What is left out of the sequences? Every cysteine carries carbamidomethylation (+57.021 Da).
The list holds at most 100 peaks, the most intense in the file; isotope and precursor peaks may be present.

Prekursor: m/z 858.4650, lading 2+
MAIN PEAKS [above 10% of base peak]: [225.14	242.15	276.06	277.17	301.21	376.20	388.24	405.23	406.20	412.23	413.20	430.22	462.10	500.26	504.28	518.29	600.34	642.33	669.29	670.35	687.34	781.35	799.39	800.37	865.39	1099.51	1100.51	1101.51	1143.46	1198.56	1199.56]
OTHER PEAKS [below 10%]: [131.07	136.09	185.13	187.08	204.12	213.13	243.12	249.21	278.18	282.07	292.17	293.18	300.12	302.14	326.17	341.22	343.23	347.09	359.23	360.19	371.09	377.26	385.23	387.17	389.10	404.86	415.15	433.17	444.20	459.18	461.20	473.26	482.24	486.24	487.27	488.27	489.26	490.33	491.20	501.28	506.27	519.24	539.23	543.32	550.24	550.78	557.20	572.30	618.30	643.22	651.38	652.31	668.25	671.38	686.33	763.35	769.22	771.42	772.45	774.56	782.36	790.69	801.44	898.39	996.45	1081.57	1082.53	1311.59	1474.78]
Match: IQYLVPSDLSGLEPGK 0.99
Calculated monoisotopic mass: 1714.9142 Da
Share of listed intensity explained: 51%
Bond coverage: 9 of 15
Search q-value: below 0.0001
Protein match: Aminomethyltransferase (gcvT, Q113P0)
Location: 76-91
Organism: Trichodesmium erythraeum
Interpreted peaks:
- imm Y, 136.09
- y2-NH3, 187.08
- y2, 204.12
- b2-NH3, 225.14
- b2, 242.15
- y3, 301.21
- b3-H2O, 387.17
- b3-NH3, 388.24
- b3, 405.23
- b3 M+1, 406.20
- y4-H2O, 412.23
- y4, 430.22
- a4, 490.33
- b4-H2O, 500.26
- b4, 518.29
- b4 M+1, 519.24
- y5, 543.32
- y11++, 550.24
- y6 or b5-NH3, 600.34
- y7-H2O, 669.29
- y7-NH3, 670.35
- y7-NH3 M+1, 671.38
- a6, 686.33
- y7, 687.34
- y11-H2O, 1081.57
- y11, 1099.51
- y11 M+1, 1100.51
- y12, 1198.56
- y12 M+1, 1199.56
- y14, 1474.78

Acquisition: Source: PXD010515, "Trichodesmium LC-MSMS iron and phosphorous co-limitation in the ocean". Biological source: Trichodesmium erythraeum IMS101. Experimental condition: strain: IMS101. Enzymatic digestion was performed using trypsin. The instrument was Orbitrap Fusion. The fragment scans are low resolution (about ±0.5 m/z).